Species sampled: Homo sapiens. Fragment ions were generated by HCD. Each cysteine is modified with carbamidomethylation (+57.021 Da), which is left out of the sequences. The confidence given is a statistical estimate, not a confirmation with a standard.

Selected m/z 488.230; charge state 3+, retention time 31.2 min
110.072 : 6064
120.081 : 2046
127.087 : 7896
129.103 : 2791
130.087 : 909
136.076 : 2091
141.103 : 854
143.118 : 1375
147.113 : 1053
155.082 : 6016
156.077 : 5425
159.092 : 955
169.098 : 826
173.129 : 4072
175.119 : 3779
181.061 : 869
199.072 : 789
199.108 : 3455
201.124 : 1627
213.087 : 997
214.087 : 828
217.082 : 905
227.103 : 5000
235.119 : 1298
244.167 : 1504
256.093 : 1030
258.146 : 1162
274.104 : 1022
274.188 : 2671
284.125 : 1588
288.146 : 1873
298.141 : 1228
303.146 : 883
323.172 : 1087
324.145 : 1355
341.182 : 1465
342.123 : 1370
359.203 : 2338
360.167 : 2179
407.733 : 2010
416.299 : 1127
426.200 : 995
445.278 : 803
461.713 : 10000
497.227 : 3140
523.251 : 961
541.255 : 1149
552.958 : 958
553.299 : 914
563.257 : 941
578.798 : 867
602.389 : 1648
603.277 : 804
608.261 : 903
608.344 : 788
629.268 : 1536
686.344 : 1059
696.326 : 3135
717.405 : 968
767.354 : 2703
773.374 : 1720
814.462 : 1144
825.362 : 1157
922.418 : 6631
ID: GPESGLPEAQHGFH - confident
PTMs: none | Calculated monoisotopic mass: 1461.6637 Da | Bond coverage: 9 of 13 | Organism: Homo sapiens | Order taken from the database: G1-P2, S4-L6, A9-Q10
Labelled peaks:
110.072,imm. H
120.081,imm. F
127.087,a2
155.082,b2
156.077,y1
199.072,internal ES-H2O
199.108,internal PE-CO
217.082,internal ES
227.103,internal PE
256.093,internal ESG-H2O
258.146,internal SGL
274.104,internal ESG
284.125,b3
298.141,internal PEA
303.146,y2
360.167,y3
426.200,internal PEAQ
461.713,y8++
497.227,y4
523.251,b6-H2O
563.257,internal PEAQH
608.261,y5-NH3
696.326,y6
767.354,b8
825.362,y7
922.418,y8